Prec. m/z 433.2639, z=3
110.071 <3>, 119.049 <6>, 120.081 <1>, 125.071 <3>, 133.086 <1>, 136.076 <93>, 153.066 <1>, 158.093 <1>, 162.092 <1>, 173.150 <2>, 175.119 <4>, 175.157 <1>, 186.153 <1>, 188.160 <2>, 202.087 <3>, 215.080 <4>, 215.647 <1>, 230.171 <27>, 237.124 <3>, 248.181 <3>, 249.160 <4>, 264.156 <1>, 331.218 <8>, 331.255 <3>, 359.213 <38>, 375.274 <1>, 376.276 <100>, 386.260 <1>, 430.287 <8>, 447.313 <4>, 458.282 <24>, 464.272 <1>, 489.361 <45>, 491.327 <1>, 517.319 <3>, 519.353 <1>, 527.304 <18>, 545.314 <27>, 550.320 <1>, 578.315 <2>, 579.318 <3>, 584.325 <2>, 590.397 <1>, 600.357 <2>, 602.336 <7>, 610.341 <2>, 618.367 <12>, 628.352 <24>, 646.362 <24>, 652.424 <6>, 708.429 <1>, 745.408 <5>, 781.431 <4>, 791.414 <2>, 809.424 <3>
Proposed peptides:
* (tmt)-EVSTYIK(tmt) 99%
Explained intensity: 85%
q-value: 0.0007
Precursor neutral mass: 1296.770 Da
Stretches of unproven order: none
Peak labels:
m/z 136.076: imm Y
m/z 230.171: intact tag
m/z 331.218: a1
m/z 359.213: b1
m/z 376.276: y1
m/z 430.287: a2
m/z 458.282: b2
m/z 489.361: y2
m/z 517.319: a3
m/z 527.304: b3-H2O
m/z 545.314: b3
m/z 618.367: a4
m/z 628.352: b4-H2O
m/z 646.362: b4
m/z 652.424: y3
m/z 781.431: a5
m/z 791.414: b5-H2O
m/z 809.424: b5

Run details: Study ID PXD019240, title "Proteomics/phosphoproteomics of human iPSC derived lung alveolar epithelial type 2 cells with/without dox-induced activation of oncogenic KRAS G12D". The material is from Homo sapiens. Experimental condition: strain: iPSC line with NKX2-1 GFP and SFTPC tdTomato reporters; material: iPSC-derived alveolar epithelial type 2 cells; genotype: doxycycline-inducible KRAS G12D in AAVS1; extract: whole proteome; tmt mix: doxycycline vs vehicle. Proteolytic enzyme: trypsin. The mass spectrometer was Q Exactive HF-X. The peak lists were processed by MaxQuant, which moves fragments of known charge to their 1+ m/z.